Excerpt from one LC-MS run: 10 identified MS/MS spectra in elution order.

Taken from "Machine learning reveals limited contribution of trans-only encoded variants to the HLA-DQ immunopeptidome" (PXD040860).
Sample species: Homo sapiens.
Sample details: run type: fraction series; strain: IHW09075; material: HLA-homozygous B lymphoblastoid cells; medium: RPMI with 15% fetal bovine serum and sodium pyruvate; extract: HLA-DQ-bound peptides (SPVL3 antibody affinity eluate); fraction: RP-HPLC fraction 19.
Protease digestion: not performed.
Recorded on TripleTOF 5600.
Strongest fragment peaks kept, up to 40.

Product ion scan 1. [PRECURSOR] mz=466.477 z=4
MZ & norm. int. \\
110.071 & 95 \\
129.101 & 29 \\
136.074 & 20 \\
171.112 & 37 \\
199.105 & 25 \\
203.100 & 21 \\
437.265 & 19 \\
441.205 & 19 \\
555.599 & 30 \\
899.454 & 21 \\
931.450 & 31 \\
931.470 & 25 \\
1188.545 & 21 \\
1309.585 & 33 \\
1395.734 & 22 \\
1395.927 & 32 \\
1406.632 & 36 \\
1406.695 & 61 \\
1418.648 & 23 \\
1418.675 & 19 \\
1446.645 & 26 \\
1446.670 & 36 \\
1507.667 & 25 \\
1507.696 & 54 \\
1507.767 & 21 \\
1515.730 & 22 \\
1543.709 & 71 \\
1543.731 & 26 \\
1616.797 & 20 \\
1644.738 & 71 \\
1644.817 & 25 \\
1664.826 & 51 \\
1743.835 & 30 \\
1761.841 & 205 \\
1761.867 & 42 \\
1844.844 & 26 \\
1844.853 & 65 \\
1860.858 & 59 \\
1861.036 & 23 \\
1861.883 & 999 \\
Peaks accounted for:
  110.071 immonium H
  136.074 immonium Y
  171.112 a2
  199.105 b2
  555.599 y14^3
  899.454 y8
  1507.696 b13
  1644.738 b14
  1664.826 y14
  1743.835 b15
  1761.841 y15
Putative peptide: TPTEKDEYACRVNHVT, very likely
Formula: C78H123N23O28S | Taxon: Homo sapiens | Neutral mass: 1861.879 Da

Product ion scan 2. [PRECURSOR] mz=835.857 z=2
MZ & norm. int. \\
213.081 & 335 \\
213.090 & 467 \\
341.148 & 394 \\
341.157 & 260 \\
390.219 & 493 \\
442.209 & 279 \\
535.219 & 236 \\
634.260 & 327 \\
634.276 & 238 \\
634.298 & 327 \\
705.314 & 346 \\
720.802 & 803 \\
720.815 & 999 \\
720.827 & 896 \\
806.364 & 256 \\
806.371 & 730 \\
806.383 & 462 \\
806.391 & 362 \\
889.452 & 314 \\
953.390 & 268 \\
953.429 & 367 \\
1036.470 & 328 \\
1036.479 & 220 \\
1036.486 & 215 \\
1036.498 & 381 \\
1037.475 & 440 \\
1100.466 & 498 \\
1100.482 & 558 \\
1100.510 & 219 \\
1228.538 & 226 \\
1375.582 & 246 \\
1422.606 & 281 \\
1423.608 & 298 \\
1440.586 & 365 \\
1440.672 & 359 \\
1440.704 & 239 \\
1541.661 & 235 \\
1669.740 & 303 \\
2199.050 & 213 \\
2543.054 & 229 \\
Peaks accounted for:
  213.090 b2-18
  341.148 PDQ internal
  390.219 y3
  634.276 y5
  705.314 y6
  720.802 y12^2
  806.364 y7
  953.390 y8
  1036.470 y9-64
  1100.466 y9
  1228.538 y10
  1422.606 y12-18
  1423.608 y12-17
  1440.586 y12
  1541.661 y13
Putative peptide: ETPDQFM(ox)TADETRN, near certain
Formula: C67H103N19O29S | Taxon: Homo sapiens | Neutral mass: 1669.699 Da

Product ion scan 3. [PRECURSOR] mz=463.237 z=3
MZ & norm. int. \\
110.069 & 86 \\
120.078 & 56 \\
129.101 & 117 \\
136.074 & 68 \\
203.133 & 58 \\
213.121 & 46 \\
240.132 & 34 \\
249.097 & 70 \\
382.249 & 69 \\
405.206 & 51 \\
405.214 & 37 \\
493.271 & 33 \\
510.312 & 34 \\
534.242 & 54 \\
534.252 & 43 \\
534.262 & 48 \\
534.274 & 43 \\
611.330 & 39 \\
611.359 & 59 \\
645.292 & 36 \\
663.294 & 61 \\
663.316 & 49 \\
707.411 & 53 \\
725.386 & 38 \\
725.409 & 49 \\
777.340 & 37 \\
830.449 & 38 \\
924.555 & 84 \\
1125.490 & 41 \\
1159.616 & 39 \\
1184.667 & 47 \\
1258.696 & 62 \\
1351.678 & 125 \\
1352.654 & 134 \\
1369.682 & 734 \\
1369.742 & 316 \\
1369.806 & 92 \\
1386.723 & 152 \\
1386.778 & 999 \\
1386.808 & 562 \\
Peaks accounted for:
  110.069 immonium H
  120.078 immonium F
  240.132 b2-18
  382.249 y3
  405.214 b3
  493.271 y4-17
  510.312 y4
  534.252 b4
  611.359 y5
  645.292 b5-18
  663.294 b5
  707.411 y6-18
  725.386 y6
  777.340 b6
  1125.490 b9-18
Putative peptide: KEFEENTQHLL, very likely
Formula: C61H94N16O21 | Taxon: Homo sapiens | Neutral mass: 1386.689 Da

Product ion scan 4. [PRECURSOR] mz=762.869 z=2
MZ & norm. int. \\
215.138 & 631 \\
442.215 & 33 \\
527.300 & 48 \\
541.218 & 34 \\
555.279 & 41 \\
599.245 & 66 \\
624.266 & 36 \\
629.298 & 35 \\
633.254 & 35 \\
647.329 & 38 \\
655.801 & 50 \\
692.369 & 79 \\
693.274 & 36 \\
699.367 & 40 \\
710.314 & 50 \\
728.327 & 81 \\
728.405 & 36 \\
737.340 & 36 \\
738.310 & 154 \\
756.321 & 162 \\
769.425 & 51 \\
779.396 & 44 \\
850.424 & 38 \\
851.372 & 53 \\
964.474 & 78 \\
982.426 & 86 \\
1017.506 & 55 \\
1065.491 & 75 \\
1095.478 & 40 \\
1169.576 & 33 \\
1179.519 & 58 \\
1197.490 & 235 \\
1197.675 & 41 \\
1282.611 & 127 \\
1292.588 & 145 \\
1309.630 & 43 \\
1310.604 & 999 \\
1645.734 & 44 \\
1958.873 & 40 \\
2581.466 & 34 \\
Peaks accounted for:
  215.138 y2
  555.279 PETNL internal
  599.245 b11^2
  655.801 b12^2
  710.314 y13-18^2
  728.327 a7
  738.310 b7-18
  756.321 b7
  769.425 y7
  982.426 b9
  1065.491 b10-18
  1179.519 b11-18
  1197.490 b11
  1282.611 a12
  1292.588 b12-18
  1309.630 y12
  1310.604 b12
Putative peptide: SQMNASHPETNLPV, very likely
Formula: C63H101N19O23S | Taxon: Homo sapiens | Neutral mass: 1523.723 Da

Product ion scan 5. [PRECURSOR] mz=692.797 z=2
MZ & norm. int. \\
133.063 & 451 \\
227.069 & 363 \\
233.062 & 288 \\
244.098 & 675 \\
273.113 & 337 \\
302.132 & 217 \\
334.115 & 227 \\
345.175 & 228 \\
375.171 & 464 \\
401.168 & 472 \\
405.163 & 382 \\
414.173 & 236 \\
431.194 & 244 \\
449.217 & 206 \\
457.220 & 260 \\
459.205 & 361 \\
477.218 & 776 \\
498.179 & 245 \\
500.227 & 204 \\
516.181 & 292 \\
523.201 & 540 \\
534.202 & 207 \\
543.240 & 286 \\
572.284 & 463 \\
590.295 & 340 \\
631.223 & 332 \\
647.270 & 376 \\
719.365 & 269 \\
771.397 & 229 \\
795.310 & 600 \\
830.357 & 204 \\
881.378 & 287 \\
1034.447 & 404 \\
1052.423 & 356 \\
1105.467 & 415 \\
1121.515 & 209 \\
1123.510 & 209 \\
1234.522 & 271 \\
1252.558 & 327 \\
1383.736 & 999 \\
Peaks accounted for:
  133.063 y1
  244.098 y2-18
  334.115 CET internal
  449.217 a6
  459.205 b6-18
  477.218 b6
  572.284 b7-18
  590.295 b7
  719.365 b8
  795.310 y7
  1034.447 b11-18
  1052.423 b11
  1105.467 b12-18
  1123.510 b12
  1234.522 b13-18
  1252.558 b13
Putative peptide: GFSGGAIECETAEN, very likely
Formula: C56H85N15O24S | Taxon: Bos taurus | Neutral mass: 1383.579 Da

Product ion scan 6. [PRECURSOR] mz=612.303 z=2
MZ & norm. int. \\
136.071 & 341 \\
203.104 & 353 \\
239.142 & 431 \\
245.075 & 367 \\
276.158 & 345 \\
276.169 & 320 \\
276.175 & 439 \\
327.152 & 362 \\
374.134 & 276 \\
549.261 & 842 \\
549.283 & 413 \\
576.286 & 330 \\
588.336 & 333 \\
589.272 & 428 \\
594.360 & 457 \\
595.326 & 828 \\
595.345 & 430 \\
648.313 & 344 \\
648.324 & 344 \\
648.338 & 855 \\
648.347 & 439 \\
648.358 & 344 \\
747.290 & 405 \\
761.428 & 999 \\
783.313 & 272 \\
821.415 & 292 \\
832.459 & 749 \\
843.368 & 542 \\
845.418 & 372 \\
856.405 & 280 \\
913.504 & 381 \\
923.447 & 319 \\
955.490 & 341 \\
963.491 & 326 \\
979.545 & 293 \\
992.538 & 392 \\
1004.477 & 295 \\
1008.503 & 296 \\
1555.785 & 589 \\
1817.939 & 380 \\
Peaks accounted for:
  245.075 b2
  276.169 y2
  374.134 b3-18
  549.261 y5
  576.286 b5
  648.338 y6
  761.428 y7
  832.459 y8
  979.545 y9
Putative peptide: EDFAIVASDTR, near certain
Formula: C52H82N14O20 | Taxon: Homo sapiens | Neutral mass: 1222.591 Da

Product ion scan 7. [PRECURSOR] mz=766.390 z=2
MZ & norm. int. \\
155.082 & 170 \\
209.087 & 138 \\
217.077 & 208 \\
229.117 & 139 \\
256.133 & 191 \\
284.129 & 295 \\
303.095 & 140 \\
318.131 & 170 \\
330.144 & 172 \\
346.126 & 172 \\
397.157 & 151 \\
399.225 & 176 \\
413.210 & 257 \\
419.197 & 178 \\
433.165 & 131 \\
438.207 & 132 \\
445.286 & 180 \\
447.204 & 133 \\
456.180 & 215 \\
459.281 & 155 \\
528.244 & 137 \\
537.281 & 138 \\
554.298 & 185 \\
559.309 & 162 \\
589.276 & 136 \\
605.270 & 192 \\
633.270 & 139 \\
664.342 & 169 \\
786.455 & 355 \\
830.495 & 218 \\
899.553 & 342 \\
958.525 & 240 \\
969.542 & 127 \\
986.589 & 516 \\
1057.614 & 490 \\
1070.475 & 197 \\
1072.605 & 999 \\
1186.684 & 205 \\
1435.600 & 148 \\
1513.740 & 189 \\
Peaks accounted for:
  217.077 b2
  318.131 a3
  346.126 b3
  445.286 y4
  559.309 y5
  786.455 y7
  899.553 y8
  969.542 y9-17
  986.589 y9
  1057.614 y10
  1070.475 b10-17
  1186.684 y11
Putative peptide: SEEEASINLNAINK, near certain
Formula: C63H106N18O26 | Taxon: Homo sapiens | Neutral mass: 1530.765 Da

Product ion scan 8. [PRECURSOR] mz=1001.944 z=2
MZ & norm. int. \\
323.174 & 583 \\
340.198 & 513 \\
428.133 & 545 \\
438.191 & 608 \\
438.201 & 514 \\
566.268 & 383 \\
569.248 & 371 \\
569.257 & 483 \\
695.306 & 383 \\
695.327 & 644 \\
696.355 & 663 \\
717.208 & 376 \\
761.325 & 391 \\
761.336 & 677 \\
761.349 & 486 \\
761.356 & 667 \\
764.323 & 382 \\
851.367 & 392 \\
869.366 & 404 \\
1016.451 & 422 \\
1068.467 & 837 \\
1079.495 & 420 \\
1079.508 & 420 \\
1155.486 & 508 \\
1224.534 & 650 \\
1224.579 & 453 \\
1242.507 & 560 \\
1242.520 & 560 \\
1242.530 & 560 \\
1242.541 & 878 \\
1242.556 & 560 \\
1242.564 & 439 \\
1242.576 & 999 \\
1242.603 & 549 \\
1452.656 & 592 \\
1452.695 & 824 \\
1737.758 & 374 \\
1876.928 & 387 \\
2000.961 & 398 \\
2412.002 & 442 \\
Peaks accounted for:
  323.174 PPQ internal
  438.201 PPQD internal
  569.257 PIEND internal
  695.306 PPQDQE internal
  696.355 b6
  761.336 y7
  1068.467 b9
  1155.486 b10
  1224.534 b11-18
  1242.530 b11
  1452.656 b13
Putative peptide: FPEPPQDQESSPIENDSS, very likely
Formula: C84H123N21O36 | Taxon: Homo sapiens | Neutral mass: 2001.873 Da

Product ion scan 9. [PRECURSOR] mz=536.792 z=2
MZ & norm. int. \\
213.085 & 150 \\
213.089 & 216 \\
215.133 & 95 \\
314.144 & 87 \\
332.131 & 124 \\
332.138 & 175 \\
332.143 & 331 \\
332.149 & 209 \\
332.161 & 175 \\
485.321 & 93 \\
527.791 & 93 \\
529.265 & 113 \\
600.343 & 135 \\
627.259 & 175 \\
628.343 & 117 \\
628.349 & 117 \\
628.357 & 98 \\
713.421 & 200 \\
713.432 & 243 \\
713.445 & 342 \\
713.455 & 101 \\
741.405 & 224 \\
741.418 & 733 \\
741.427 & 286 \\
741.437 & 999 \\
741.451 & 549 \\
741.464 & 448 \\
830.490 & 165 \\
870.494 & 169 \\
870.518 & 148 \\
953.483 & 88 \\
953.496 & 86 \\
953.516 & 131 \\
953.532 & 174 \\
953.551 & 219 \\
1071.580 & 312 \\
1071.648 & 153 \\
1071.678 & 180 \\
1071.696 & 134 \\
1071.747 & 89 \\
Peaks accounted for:
  332.143 y3
  527.791 p-18^2
  529.265 b5
  600.343 a6
  628.343 b6
  713.421 a7
  741.427 b7
  870.494 y8
  953.496 b9
Putative peptide: DSGIRVIPDT, very likely
Formula: C45H77N13O17 | Taxon: Homo sapiens | Neutral mass: 1071.569 Da

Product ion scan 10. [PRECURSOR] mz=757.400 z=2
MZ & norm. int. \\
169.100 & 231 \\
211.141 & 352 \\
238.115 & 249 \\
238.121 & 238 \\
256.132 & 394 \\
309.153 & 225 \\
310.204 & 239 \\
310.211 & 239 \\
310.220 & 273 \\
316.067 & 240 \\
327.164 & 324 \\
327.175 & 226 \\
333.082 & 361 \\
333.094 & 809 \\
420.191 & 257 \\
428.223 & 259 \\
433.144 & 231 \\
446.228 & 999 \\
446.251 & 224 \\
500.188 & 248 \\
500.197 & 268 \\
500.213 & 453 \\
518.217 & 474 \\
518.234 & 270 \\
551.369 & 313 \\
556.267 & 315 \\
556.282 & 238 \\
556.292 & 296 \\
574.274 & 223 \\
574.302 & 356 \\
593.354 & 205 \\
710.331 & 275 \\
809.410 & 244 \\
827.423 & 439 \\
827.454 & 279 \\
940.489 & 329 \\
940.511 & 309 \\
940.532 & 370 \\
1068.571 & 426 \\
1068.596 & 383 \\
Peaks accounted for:
  238.121 PAS-18 internal
  256.132 PAS internal
  310.211 PIV internal
  327.164 PASA internal
  428.223 y5-18
  446.228 y5
  500.197 b5-18
  518.217 b5
  556.267 y6-18
  574.274 y6
  710.331 b7-18
  809.410 b8-18
  827.423 b8
  940.489 b9
  1068.571 b10
Putative peptide: EATDTPIVIQPASAT, very likely
Formula: C65H108N16O25 | Taxon: Homo sapiens | Neutral mass: 1512.785 Da